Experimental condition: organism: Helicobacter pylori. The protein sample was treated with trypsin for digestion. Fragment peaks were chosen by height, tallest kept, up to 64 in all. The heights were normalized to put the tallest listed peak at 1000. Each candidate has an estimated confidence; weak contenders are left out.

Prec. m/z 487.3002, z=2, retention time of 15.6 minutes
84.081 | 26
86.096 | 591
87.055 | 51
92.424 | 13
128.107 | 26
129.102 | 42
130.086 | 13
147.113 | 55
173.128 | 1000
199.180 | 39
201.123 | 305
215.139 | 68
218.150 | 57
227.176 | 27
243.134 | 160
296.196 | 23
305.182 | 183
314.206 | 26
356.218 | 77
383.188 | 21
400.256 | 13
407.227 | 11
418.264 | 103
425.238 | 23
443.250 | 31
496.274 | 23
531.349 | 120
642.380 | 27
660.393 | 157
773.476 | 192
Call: SLLEILSAK, probability 0.99
Mods: none
Elemental formula: C44H80N10O14
Monoisotopic mass: 972.5855 Da
Error: +0.3 ppm
Matched intensity: 96%
Bonds covered: 7 of 8
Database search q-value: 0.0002
Protein: Signal recognition particle protein (ffh, P56005)
Location: 74-82
Protein's organism: Helicobacter pylori
Measured neutral mass: 972.586 Da
Residues whose order the peaks leave open: S1-L2
What each peak is: 173.128: a2, 86.096: imm. L/I, 201.123: b2, 773.476: y7, 305.182: y3, 243.134: internal LE, 660.393: y6, 531.349: y5, 418.264: y4, 356.218: internal LLE, 215.139: internal LE-CO, 218.150: y2, 147.113: y1, 129.102: y1-H2O, 199.180: internal LL-CO, 443.250: b4, 227.176: internal LL, 642.380: y6-H2O, 314.206: b3, 84.081: imm. K-NH3, 425.238: b4-H2O, 296.196: b3-H2O, 400.256: y4-H2O, 130.086: y1-NH3